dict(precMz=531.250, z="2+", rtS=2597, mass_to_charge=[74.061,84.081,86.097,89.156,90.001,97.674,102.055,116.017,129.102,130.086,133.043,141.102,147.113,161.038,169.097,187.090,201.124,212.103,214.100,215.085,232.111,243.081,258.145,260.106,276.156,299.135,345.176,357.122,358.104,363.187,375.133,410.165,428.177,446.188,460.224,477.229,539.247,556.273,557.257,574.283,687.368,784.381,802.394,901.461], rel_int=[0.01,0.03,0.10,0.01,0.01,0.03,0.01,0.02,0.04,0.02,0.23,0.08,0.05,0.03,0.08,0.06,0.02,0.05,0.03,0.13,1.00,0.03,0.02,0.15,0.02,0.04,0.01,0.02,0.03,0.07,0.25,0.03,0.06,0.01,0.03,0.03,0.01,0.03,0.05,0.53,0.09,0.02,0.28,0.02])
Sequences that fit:
1. C(+57.02)VDIPNSEK	firm
Chemical formula: C43H72N12O17S; Bond coverage: 8 of 8; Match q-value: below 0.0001; Source protein: SET domain-containing protein (LtaPh_2200400, A0A640KHD7); Residues: 176-184; Organism: Leishmania tarentolae; Measured neutral mass: 1060.485 Da
Annotation:
a2 232.11
y5 574.28
y7 802.39
b3 375.13
a1 133.04
b2 260.11
imm L/I 86.10
y6 687.37
y3 363.19
int(PNSE) 428.18
y5-NH3 557.26
y1 147.11
int(PN) 212.10
y1-H2O 129.10
int(PNS) 299.14
imm K-NH3 84.08
y5-H2O 556.27
y4 477.23
b3-H2O 357.12
y8 901.46
y1-NH3 130.09
y2 276.16
y2-H2O 258.15
y7-H2O 784.38
imm E 102.06
y3-H2O 345.18

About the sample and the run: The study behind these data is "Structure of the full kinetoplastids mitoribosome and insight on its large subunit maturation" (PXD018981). Species in the dataset: Leishmania tarentolae and Trypanosoma cruzi cruzi. Enzyme: trypsin. Peptides were fragmented with HCD and the spectra were recorded on Q Exactive.